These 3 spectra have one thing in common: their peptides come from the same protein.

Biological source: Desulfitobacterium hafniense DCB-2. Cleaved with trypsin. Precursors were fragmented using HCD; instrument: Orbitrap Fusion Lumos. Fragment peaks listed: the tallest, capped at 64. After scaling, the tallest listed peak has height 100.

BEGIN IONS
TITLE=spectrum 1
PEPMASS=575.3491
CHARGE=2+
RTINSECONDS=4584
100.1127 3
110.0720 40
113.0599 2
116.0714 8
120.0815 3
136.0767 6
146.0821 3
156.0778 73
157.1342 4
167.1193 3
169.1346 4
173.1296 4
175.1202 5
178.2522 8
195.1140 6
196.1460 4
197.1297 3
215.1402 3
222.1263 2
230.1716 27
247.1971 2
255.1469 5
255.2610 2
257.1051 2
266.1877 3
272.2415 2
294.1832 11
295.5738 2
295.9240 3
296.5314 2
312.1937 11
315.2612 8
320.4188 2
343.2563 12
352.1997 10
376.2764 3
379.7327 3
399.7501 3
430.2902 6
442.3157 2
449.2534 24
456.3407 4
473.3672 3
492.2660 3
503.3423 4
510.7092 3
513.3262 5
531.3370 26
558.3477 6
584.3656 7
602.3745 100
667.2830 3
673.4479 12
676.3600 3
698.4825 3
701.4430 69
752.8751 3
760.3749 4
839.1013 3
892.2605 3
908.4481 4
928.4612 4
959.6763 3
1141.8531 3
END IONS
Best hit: (tmt)-LSTAVPPVH
Confidence: confident
Not ruled out: none close
Fragment assignments:
mz,ion
110.07,immonium H
156.08,y1
167.12,int PP-28
169.13,int VP-28
195.11,int PP
197.13,int VP
230.17,whole tag
255.15,y2
294.18,int VPP
315.26,a1
343.26,b1
352.20,y3
430.29,b2
449.25,y4
503.34,a3
513.33,b3-18
531.34,b3
584.37,b4-18
602.37,b4
673.45,a5
701.44,b5

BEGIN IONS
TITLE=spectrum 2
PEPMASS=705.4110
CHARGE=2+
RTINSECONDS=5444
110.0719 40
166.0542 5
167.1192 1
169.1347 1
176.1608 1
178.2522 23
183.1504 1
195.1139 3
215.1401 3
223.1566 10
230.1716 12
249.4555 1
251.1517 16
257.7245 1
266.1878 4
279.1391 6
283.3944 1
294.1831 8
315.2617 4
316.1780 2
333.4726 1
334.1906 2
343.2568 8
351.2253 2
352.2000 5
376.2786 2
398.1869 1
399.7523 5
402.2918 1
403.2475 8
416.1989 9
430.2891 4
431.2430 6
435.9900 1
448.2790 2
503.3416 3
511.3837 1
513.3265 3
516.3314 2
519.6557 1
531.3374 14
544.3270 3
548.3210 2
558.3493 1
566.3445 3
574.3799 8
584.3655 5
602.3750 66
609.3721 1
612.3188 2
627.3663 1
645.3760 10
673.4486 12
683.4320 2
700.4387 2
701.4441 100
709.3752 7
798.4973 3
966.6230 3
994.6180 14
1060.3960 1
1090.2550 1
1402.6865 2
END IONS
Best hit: (tmt)-LSTAVPPVHLM(ox)
Confidence: confident
Not ruled out: none close
Fragment assignments:
mz,ion
110.07,immonium H
166.05,y1
167.12,int PP-28
195.11,int PP
215.14,y2-64
223.16,int HL-28
230.17,whole tag
251.15,int HL
279.14,y2
294.18,int VPP
315.26,a1
334.19,int PVH
343.26,b1
352.20,y3-64
398.19,y3-18
402.29,a2
416.20,y3
430.29,b2
431.24,int PPVH
503.34,a3
513.33,b3-18
531.34,b3
544.33,int PPVHL
548.32,y5-64
566.34,b9^2
574.38,a4
584.37,b4-18
602.38,b4
612.32,y5
645.38,y6-64
673.45,a5
683.43,b5-18
701.44,b5
709.38,y6
798.50,b6
966.62,a8
994.62,b8

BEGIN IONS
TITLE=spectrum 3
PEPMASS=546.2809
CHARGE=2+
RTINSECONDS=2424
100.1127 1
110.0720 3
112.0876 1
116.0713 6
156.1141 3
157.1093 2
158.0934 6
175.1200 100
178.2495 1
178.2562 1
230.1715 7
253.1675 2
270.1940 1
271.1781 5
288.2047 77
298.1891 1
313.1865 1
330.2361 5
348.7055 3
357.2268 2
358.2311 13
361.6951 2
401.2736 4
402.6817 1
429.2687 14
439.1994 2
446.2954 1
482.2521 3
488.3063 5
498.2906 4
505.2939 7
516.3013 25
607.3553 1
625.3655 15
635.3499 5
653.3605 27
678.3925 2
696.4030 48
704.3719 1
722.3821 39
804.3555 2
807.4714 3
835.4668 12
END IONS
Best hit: (tmt)-QASHC(triox)LR
Confidence: fairly confident
Not ruled out: none close
Fragment assignments:
mz,ion
110.07,immonium H
112.09,immonium R-17
157.11,y1-18
158.09,y1-17
175.12,y1
230.17,whole tag
270.19,y2-18
271.18,y2-17
288.20,y2
330.24,a1
358.23,b1
401.27,a2
402.68,b5^2
429.27,b2
439.20,y3
488.31,a3
498.29,b3-18
516.30,b3
625.37,a4
635.35,b4-18
653.36,b4
804.36,b5

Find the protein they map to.
4Fe-4S ferredoxin-type domain-containing protein (Dhaf_2910, B8FYL0).

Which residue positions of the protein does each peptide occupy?
LSTAVPPVH (223-231), LSTAVPPVHLM (223-233), QASHCLR (312-318).

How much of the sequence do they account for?
Coverage: 18 of 400 residues, 4%.